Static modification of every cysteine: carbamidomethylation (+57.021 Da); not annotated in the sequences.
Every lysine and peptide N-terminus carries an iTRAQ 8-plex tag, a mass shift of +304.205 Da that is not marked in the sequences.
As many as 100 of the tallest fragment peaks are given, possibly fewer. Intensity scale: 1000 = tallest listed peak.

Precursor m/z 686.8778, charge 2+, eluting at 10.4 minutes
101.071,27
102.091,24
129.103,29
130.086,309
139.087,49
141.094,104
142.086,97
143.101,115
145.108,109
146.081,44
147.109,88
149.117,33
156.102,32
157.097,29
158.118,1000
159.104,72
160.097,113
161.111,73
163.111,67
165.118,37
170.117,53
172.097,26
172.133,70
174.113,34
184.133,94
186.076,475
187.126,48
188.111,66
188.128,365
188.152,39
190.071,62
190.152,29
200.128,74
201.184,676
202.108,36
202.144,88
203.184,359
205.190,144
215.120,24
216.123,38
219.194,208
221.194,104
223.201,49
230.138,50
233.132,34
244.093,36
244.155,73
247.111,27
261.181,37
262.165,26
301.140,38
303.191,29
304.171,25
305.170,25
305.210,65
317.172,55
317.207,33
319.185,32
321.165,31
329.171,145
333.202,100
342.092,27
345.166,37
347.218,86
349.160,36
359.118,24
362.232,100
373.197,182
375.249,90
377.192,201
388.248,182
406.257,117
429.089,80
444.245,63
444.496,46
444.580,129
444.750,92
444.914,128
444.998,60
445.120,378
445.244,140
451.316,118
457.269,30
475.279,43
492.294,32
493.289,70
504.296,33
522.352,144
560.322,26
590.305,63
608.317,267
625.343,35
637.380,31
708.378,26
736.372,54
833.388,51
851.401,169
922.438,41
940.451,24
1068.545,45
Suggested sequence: TSDQDAK
Certainty: highly likely, 90%
Also possible: nothing close
PTMs: only the fixed ones
Formula: C43[13C]14H97N15[15N]2O21
Calculated monoisotopic mass: 1371.7455 Da
Cleavages seen: 6 of 6
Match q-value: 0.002
Protein: La ribonucleoprotein 4B (Larp4b, A0A0G2K4I2)
Position in protein: 2-8
Observed mass: 1371.741 Da
Order not shown by the fragments: none
Matched peaks: 101.071 [immonium Q], 305.210 [tag ion], 406.257 [b(1)], 451.316 [y(1)], 475.279 [b(2)-18], 493.289 [b(2)], 522.352 [y(2)], 590.305 [b(3)-18], 608.317 [b(3)], 637.380 [y(3)], 708.378 [a(4)], 736.372 [b(4)], 833.388 [b(5)-18], 851.401 [b(5)], 922.438 [b(6)]

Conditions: Sample species: Rattus rattus. Sample details: material: INS-1E insulinoma cells; strain: INS-1E. Peptides were produced with trypsin as the protease. Which instrument and fragmentation? LTQ Orbitrap Velos and HCD.